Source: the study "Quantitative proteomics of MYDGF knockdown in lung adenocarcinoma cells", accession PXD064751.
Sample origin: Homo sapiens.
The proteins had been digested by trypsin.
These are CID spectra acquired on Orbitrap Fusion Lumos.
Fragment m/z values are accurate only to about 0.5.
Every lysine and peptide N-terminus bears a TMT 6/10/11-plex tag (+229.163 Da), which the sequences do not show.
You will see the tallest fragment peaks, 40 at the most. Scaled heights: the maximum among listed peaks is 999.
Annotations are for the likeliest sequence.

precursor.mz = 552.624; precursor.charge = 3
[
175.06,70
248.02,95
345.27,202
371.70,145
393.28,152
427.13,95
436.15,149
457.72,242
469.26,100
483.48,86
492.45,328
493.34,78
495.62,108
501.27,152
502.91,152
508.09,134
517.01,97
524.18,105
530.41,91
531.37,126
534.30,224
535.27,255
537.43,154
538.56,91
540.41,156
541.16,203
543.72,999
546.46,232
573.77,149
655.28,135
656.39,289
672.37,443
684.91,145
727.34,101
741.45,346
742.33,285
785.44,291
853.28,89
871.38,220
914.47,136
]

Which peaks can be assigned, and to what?
175.06 [y1], 345.27 [y3], 655.28 [y5], 371.70 [y6++], 871.38 [y7], 436.15 [y7++], 672.37 [b4], 785.44 [b5], 914.47 [b6], 457.72 [b6++], 501.27 [b7++], 656.39 [b9++], 684.91 [b10++], 741.45 [b11++], 540.41 [y9-H2O++], 573.77 [b8-H2O++], 531.37 [a3], 492.45 [b7-H2O++ or y8++]

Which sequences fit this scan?
VDDLLESYM(+15.99)GIR
Certainty: almost certain, 99%

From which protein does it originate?
PDZ domain-containing protein GIPC1 (GIPC1, O14908), residues 268 to 279; it is shared, with other genes numbering 1.